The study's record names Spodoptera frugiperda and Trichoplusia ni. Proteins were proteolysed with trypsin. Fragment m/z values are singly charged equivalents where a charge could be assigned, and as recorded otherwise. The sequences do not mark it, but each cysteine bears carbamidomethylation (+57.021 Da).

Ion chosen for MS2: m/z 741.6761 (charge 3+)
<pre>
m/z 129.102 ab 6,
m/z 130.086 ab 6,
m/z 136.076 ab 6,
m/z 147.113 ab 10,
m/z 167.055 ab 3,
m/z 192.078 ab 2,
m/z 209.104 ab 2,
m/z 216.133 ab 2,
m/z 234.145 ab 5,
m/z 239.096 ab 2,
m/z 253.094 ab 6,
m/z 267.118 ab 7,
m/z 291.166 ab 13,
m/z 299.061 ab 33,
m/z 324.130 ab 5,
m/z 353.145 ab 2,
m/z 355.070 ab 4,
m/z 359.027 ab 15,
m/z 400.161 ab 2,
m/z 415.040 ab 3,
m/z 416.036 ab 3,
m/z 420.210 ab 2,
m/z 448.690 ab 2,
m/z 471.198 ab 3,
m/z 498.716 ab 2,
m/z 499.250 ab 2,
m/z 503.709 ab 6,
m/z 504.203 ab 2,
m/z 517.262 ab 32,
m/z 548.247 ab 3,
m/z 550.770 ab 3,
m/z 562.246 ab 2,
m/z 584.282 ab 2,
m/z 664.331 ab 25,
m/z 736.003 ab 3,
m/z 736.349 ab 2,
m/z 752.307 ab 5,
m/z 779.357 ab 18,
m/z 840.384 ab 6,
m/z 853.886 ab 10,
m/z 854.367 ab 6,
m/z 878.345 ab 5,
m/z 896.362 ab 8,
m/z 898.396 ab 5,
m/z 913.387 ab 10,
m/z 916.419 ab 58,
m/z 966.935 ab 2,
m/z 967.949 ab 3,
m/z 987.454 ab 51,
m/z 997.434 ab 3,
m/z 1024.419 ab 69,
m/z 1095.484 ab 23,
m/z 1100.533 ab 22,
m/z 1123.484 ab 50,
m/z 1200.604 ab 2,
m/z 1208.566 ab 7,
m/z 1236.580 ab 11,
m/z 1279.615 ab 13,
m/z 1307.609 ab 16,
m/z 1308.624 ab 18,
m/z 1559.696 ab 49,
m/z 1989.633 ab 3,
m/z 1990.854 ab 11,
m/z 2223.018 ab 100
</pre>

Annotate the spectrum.
y1 at 147.113, y2 at 234.145, y3 at 291.166, y4 at 420.210, y5 at 517.262, y6 at 664.331, y7 at 779.357, y8 at 916.419, y9 at 987.454, y10 at 1100.533, y10^2+ at 550.770, b6 at 752.307, b8 at 896.362, b9 at 1024.419, b10 at 1123.484, b10^2+ at 562.246, b11 at 1236.580, b12 at 1307.609, b14 at 1559.696, b15^2+ at 853.886, b17^2+ at 966.935, y1-H2O at 129.102, y1-NH3 at 130.086, y2-H2O at 216.133, y5-H2O at 499.250, b8-H2O at 878.345, b9-H2O^2+ at 503.709, b9-NH3^2+ at 504.203, a2 at 267.118, a10 at 1095.484, a12 at 1279.615, precursor-NH3^3+ at 736.003, precursor at 2223.018, internal AH at 209.104, internal HD at 253.094, internal AHD at 324.130, internal HDF at 400.161, internal AHDF at 471.198, immonium Y at 136.076

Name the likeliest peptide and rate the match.
  YMDRGEGSQVIAHDFPEGSK (0.99)

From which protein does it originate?
Ubiquitin thioesterase (LOC113497178, A0A7E5VVT6, Trichoplusia ni), residues 239 to 258 (not unique: other genes encoding it, 1).